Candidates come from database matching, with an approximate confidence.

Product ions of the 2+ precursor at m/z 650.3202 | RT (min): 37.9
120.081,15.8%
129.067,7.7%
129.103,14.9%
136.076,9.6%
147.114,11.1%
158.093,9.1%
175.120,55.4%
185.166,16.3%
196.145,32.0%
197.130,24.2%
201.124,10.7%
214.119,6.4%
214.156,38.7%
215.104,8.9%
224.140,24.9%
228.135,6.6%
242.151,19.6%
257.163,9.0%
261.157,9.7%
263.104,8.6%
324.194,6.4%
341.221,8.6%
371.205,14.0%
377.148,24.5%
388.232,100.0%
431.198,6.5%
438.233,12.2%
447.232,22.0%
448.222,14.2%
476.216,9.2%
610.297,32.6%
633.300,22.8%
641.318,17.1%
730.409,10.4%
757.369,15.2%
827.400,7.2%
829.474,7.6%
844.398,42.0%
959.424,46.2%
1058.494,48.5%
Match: QLVDSFYGTNR (very high)
Modifications: none | Precursor mass error: +0.3 ppm | Matched intensity: 54% | Bond coverage: 7 of 10 | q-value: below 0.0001 | Precursor neutral mass: 1298.626 Da | Order not fixed by the main ion series: Q1-L2, G8-N10
Peak identities: 175.120 -> y1, 447.232 -> y4, 610.297 -> y5, 757.369 -> y6, 844.398 -> y7, 959.424 -> y8, 1058.494 -> y9, 242.151 -> b2, 341.221 -> b3, 158.093 -> y1-NH3, 224.140 -> b2-H2O, 324.194 -> b3-NH3, 438.233 -> b4-H2O, 214.156 -> a2, 641.318 -> prec-H2O++, 215.104 -> int VD, 120.081 -> imm. F, 136.076 -> imm. Y

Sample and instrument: Protease for the digest: trypsin. These are HCD spectra.